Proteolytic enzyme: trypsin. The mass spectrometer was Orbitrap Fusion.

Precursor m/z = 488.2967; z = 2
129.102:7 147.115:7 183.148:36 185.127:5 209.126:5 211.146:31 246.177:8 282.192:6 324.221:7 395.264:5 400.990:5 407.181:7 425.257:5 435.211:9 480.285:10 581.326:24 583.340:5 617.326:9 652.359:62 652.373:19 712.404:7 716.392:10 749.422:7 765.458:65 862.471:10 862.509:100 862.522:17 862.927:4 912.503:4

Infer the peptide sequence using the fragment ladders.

For precursor m/z 488.2967 and charge 2+: neutral mass 974.579 Da.

y ions: C-terminus first, starting mass water plus a proton (19.018):
y1 147.115: +128.097 = K
y2 246.177: +99.062 = V
y4 480.285: +234.108 = a gap (could be A + Y, or F + S, or H + P, in either order)
y5 581.326: +101.041 = T
y6 652.373: +71.047 = A
y7 765.458: +113.085 = L/I
y8 862.509: +97.051 = P
Last y ion to whole peptide (MH+): 113.08 = L/I

b ladder, starting at 1.007 for a proton, read from the N-terminus:
b2 211.146: +210.139 = a gap (could be L/I + P, in either order)
b4 395.264: +184.118 = a gap (could be A + L/I, in either order)
b6 583.340: +188.076 = a gap (could be G + M, or S + T, in either order)
Whole peptide (MH+, less water) minus the last b ion: 374.24 = residues left unassigned

Across the two ladders, b 583.340 to the complement of y 480.285: 87.03 = S
Across the two ladders, b 583.340 to the complement of y 246.177: 147.08 = F

Record: peptide LPLATSFVK, matched; mass 974.580 Da, calculated. These steps cannot tell L from I.

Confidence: near certain
Identified fragments: 862.509 y8+ | 765.458 y7+ | 183.148 a2+ | 211.146 b2+ | 581.326 y5+ | 652.373 y6+ | 480.285 y4+ | 246.177 y2+ | 712.404 b7-H2O+ | 129.102 y1-H2O+ | 147.115 y1+ | 583.340 b6+ | 395.264 b4+